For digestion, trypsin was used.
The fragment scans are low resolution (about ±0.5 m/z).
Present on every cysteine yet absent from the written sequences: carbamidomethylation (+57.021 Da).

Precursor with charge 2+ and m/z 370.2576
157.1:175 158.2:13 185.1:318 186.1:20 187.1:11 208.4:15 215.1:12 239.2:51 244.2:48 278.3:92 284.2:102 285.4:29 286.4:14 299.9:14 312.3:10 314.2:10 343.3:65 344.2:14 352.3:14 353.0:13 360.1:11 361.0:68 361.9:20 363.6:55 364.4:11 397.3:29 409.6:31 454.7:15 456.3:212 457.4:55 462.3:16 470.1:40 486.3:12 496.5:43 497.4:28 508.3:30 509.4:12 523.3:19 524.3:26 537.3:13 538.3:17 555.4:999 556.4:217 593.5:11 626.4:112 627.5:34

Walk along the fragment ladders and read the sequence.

For precursor m/z 370.2576 and charge 2+: neutral mass 738.501 Da.

y ions in order from the C-terminus, measured from water plus a proton (19.018):
y2 244.2: +225.2 = possibly K/Q + P (order not shown)
y3 343.3: +99.1 = V
y4 456.3: +113.0 = L/I
y5 555.4: +99.1 = V
y6 626.4: +71.0 = A
Delta (MH+ - last y): 113.1 = L/I

In the b series, reading runs from the N-terminus and begins at a proton (1.007):
b2 185.1: +184.1 = possibly A + L/I, or P + S (order not shown)
b3 284.2: +99.1 = V
b4 397.3: +113.1 = L/I
b5 496.5: +99.2 = V
The gap from the last b ion to the whole peptide (MH+, less water) is 225.0, which corresponds to possibly K/Q + P (order not shown)

The steps fix LAVLV[225.2], where a mass stands for residues that they leave open. L stands for leucine or isoleucine, which have the same mass.

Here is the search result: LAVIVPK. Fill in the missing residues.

The gap of 225.2 is PK, calculated 225.148.
The whole peptide comes to 738.500 Da, against 738.501 measured.

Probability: 99%
Peak labels:
ion	m/z
y2 +PK	244.2
y3 +V	343.3
y4 +I	456.3
y5 +V	555.4
y5(2+)	278.3
y6 +A	626.4
b2 +LA	185.1
b3 +V	284.2
b4 +I	397.3
b5 +V	496.5
a2	157.1
y4 isotope	457.4
y5 isotope	556.4
y6 isotope	627.5